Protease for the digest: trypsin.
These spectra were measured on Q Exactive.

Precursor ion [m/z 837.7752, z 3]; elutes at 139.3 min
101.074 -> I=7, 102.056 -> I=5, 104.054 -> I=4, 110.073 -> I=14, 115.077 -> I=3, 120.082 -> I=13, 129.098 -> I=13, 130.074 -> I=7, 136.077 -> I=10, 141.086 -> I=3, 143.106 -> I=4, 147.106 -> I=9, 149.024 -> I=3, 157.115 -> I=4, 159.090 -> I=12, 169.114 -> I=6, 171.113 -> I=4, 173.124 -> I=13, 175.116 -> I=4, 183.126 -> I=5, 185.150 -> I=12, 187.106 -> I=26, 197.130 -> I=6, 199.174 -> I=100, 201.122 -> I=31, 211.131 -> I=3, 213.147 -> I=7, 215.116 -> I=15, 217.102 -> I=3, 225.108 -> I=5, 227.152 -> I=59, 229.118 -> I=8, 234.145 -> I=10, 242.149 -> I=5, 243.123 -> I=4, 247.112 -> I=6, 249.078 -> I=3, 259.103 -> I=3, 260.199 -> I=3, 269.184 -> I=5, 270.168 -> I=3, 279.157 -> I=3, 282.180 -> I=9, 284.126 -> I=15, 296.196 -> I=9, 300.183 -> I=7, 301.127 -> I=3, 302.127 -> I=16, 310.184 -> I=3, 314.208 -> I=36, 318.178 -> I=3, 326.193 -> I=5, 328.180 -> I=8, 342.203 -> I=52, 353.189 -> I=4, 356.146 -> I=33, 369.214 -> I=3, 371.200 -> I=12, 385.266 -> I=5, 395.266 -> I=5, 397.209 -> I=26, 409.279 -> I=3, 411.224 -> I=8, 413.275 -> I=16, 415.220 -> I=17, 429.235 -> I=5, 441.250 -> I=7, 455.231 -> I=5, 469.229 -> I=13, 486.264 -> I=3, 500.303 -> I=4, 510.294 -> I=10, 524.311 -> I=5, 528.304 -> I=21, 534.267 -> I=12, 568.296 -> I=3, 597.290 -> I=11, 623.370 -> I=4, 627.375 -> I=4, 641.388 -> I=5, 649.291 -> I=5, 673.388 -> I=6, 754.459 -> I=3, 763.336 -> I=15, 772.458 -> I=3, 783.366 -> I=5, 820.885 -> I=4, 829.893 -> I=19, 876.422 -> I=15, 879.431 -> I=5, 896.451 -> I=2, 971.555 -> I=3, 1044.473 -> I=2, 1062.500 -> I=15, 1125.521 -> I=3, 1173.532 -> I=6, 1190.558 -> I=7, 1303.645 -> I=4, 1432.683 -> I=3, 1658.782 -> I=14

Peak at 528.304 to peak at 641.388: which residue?
Subtraction gives 113.084, which matches the residue mass of leucine or isoleucine (L/I) (113.084).

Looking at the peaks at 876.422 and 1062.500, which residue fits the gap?
Measured gap 186.078 versus residue mass 186.079: a match to tryptophan (W).

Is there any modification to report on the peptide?
Modifications to report: none.

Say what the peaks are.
[(102.056, "Imm-E"), (110.073, "Imm-H"), (136.077, "Imm-Y"), (159.090, "Imm-W"), (234.145, "y2"), (314.208, "a3"), (342.203, "b3"), (353.189, "y3-H2O"), (356.146, "int. PEE"), (371.200, "y3"), (413.275, "int. VSLL"), (415.220, "int. IDVS"), (469.229, "int. PEEI"), (510.294, "b5-H2O"), (528.304, "b5"), (534.267, "y4"), (597.290, "int. PEEIQ"), (623.370, "b6-H2O"), (641.388, "b6"), (649.291, "y5"), (763.336, "y6"), (783.366, "int. PEEIQW"), (820.885, "y13-H2O(2+)"), (829.893, "y13(2+)"), (876.422, "y7"), (879.431, "y14(2+)"), (1062.500, "y8"), (1173.532, "y9-NH3"), (1190.558, "y9"), (1303.645, "y10"), (1432.683, "y11"), (1658.782, "y13")]

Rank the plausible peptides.
LIDVSLLVPEEIQWLNDYHSK
Conf.: fairly high, 95%
Also possible: none in contention